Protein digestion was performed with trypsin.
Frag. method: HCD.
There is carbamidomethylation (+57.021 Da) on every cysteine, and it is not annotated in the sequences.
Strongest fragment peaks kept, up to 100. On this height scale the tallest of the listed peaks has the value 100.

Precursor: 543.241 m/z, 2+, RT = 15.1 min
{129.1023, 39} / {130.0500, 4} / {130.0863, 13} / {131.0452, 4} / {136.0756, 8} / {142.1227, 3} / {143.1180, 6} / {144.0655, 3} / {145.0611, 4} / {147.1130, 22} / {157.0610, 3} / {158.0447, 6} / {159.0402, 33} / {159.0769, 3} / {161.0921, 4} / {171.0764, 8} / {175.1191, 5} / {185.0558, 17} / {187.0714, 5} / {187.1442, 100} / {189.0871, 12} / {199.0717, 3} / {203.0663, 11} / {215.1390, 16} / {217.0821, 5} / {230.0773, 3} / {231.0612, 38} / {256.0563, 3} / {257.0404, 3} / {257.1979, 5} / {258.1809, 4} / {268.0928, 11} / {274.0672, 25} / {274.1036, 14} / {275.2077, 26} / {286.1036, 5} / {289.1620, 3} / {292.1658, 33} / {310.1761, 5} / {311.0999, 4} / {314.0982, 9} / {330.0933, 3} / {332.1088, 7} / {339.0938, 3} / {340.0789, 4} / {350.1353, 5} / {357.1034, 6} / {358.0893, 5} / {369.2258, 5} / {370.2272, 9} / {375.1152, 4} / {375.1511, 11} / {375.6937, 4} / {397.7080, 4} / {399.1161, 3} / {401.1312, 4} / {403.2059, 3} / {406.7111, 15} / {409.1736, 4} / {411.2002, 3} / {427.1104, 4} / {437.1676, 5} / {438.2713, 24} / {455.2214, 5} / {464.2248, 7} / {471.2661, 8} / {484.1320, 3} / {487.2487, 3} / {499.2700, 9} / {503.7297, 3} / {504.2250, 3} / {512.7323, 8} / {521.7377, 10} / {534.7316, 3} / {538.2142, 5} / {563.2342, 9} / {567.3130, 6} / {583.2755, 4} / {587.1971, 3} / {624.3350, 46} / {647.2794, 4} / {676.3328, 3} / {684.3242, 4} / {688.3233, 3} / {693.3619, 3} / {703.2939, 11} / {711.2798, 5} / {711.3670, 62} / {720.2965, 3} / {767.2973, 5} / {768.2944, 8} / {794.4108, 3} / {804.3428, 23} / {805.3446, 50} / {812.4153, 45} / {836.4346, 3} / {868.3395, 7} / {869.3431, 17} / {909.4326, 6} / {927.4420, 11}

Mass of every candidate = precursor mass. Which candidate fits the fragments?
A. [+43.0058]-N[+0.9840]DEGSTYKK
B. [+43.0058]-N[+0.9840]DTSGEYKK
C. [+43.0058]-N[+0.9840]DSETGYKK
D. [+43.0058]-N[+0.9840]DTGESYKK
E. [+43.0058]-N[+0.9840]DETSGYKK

(B)

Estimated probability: 99%
Peak labels: 129.10: y1-H2O, 130.09: y1-NH3, 131.05: a1, 136.08: imm(Y), 147.11: y1, 159.04: b1, 256.06: b2-H2O, 257.04: b2-NH3, 257.20: y2-H2O, 258.18: y2-NH3, 274.07: b2, 274.10: SGE internal, 275.21: y2, 350.14: GEY internal, 357.10: b3-H2O, 358.09: b3-NH3, 375.12: b3, 375.15: TSGE internal, 397.71: y7-H2O++, 406.71: y7++, 437.17: SGEY internal, 438.27: y3, 455.22: y8-H2O++, 464.22: y8++, 534.73: precursor-NH3++, 567.31: y4, 624.34: y5, 693.36: y6-H2O, 711.37: y6, 794.41: y7-H2O, 812.42: y7, 909.43: y8-H2O, 927.44: y8
Another precursor seems to contribute: TITGM[+15.9949]CNNR (2+), giving 175.12: y1, 215.14: b2, 289.16: y2, 403.21: y3, 563.23: y4, 767.30: y6, 868.34: y7